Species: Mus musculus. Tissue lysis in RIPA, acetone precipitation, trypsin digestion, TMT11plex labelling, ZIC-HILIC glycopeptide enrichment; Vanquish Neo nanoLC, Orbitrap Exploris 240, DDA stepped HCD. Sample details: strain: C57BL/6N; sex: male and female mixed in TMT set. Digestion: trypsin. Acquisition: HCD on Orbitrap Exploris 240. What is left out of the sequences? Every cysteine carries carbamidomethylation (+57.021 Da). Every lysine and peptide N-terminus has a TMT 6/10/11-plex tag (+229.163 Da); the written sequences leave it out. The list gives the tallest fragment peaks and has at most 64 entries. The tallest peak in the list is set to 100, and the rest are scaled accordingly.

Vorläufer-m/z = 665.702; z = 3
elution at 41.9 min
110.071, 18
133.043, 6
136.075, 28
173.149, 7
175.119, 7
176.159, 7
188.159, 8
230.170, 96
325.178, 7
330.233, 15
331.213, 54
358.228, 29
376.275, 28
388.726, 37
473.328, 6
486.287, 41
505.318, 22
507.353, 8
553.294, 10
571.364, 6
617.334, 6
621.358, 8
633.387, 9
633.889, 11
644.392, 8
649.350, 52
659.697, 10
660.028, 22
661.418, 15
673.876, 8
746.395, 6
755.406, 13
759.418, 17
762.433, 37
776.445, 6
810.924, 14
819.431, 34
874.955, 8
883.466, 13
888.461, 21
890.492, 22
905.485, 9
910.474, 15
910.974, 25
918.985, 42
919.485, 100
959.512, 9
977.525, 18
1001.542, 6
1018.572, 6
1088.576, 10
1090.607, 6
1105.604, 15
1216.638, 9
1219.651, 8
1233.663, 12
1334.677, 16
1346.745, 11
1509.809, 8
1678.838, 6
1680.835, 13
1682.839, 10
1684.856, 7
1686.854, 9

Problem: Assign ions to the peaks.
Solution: 136.075 Y immonium, 230.170 whole tag, 330.233 a1, 331.213 y3^2, 358.228 b1, 376.275 y1, 388.726 y4^2, 486.287 b2, 505.318 y2, 617.334 y8^2, 621.358 a3, 644.392 y3-NH3, 649.350 b3, 659.697 precursor-H2O^3, 660.028 precursor-NH3^3, 661.418 y3, 673.876 y9^2, 755.406 y10^2, 759.418 y4-NH3, 762.433 b4, 776.445 y4, 810.924 y11-NH3^2, 819.431 y11^2, 888.461 y5-NH3, 890.492 b5, 905.485 y5, 959.512 b6-H2O, 977.525 b6, 1001.542 y6-NH3, 1018.572 y6, 1088.576 y7-NH3, 1090.607 b7, 1105.604 y7, 1216.638 y8-NH3, 1219.651 b8, 1233.663 y8, 1334.677 b9, 1346.745 y9, 1509.809 y10

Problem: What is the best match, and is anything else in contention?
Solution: QQYLQSIEDREK (secure)

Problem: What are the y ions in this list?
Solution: y1, y2, y3, y4, y5, y6, y7, y8, y9, y10 and y11.

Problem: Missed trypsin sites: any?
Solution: Yes: after R10 (1 in all).